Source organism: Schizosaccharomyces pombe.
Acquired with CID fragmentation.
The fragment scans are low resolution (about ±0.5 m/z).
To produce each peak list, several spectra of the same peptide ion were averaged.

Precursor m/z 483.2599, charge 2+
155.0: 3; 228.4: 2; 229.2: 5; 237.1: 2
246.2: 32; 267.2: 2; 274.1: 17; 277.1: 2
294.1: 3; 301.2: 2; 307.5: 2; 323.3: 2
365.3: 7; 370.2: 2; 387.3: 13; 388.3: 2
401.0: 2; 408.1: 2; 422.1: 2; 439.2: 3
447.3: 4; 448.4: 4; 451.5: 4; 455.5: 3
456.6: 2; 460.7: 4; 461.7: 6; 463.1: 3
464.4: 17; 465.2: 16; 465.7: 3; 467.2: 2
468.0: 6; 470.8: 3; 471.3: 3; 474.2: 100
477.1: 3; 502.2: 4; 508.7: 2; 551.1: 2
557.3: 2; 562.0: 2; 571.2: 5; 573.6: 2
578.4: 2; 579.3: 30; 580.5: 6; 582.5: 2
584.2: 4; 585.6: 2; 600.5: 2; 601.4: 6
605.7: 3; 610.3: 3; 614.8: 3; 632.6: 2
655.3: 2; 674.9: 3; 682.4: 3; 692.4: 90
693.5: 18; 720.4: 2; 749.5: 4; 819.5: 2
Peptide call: C[Carbamidomethyl]LIDVAFK
How sure: 0.99
Mods: carbamidomethylation on C1
Chemical formula: C44H72N10O12S
Explained intensity: 69%
Matched peaks:
- a2, 246.2
- b2, 274.1
- y2, 294.1
- y3, 365.3
- b3, 387.3
- b3 M+1, 388.3
- y4-NH3, 447.3
- y4, 464.4
- p-H2O 2+, 474.2
- b4, 502.2
- y5, 579.3
- b5, 601.4
- y6, 692.4
- y6 M+1, 693.5
- b7, 819.5